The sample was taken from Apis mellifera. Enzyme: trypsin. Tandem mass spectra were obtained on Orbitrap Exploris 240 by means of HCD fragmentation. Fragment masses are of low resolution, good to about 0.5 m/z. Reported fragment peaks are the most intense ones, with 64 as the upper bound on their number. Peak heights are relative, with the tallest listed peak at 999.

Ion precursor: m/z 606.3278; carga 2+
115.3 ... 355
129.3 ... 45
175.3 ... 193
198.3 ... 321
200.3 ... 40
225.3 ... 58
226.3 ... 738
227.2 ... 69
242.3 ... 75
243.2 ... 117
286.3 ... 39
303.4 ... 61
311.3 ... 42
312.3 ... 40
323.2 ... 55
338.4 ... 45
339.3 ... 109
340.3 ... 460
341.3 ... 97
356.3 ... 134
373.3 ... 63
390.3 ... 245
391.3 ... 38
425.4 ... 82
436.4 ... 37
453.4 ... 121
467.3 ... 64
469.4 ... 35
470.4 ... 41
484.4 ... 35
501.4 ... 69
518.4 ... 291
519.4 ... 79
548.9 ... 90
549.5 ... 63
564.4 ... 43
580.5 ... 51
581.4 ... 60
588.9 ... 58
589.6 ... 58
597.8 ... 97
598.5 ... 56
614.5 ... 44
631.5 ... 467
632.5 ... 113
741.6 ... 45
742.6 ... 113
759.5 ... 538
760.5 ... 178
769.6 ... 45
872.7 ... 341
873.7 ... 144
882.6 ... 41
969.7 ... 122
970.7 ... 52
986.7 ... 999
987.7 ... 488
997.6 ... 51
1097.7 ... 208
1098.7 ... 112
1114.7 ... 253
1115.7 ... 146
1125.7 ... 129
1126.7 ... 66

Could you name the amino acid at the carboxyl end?
It is arginine (R).

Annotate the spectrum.
* 175.3 = y_1
* 198.3 = a_2
* 226.3 = b_2
* 286.3 = y_2-NH3
* 303.4 = y_2
* 323.2 = b_3-NH3
* 340.3 = b_3
* 373.3 = y_3-NH3
* 390.3 = y_3
* 391.3 = y_3 iso1
* 425.4 = a_4
* 436.4 = b_4-NH3
* 453.4 = b_4
* 501.4 = y_4-NH3
* 518.4 = y_4
* 519.4 = y_4 iso1
* 548.9 = y_9-H2O++
* 564.4 = b_5-NH3
* 581.4 = b_5
* 597.8 = precursor-H2O++
* 614.5 = y_5-NH3
* 631.5 = y_5
* 632.5 = y_5 iso1
* 741.6 = y_6-H2O
* 742.6 = y_6-NH3
* 759.5 = y_6
* 760.5 = y_6 iso1
* 872.7 = y_7
* 873.7 = y_7 iso1
* 969.7 = y_8-NH3
* 970.7 = y_8-NH3 iso1
* 986.7 = y_8
* 987.7 = y_8 iso1
* 1097.7 = y_9-NH3
* 1098.7 = y_9-NH3 iso1
* 1114.7 = y_9
* 1115.7 = y_9 iso1

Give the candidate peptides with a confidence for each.
PQNLQLQSQR (prob. 99%)